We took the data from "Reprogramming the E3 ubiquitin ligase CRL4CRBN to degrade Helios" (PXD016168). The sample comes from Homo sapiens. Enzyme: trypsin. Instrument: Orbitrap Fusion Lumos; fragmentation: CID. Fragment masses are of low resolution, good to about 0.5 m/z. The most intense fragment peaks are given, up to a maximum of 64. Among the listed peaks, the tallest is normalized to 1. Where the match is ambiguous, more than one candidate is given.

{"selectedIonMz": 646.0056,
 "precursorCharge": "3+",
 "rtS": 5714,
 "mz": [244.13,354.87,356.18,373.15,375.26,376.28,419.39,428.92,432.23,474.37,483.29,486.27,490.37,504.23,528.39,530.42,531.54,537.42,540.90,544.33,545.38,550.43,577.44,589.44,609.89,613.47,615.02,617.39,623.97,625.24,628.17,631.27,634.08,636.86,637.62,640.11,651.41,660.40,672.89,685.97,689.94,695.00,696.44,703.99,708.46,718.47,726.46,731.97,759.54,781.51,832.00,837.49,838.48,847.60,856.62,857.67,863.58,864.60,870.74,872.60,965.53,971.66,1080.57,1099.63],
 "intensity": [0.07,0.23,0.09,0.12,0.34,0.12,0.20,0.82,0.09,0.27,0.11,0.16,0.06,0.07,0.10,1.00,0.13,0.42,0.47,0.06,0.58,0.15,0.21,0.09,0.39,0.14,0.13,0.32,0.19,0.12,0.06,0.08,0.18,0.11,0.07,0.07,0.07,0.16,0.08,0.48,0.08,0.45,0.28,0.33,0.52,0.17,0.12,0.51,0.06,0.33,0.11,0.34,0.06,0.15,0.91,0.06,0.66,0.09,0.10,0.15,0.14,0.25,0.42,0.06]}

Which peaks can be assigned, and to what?
530.42 -> y3 +PGK(+229.16); 617.39 -> y4 +S; 718.47 -> y5 +T; 847.60 -> y6 +E; 537.42 -> y8++ +PE; 726.46 -> b3 +(+229.16)-WFY; 863.58 -> b4 +H; 432.23 -> b4++; 545.38 -> b6++ +PE; 609.89 -> b7++ +E; 660.40 -> b8++ +T; 703.99 -> b9++ +S; 528.39 -> y8-H2O++; 708.46 -> b3-H2O; 651.41 -> b8-H2O++; 695.00 -> b9-H2O++; 640.11 -> precursor-H2O+++; 531.54 -> y3 isotope; 864.60 -> b4 isotope

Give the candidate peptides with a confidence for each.
(+229.16)-WFYHPEETSPGK(+229.16) (high)

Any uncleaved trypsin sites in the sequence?
Zero missed sites.

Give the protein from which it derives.
Trinucleotide repeat-containing gene 18 protein (TNRC18, O15417), residues 2858 to 2869.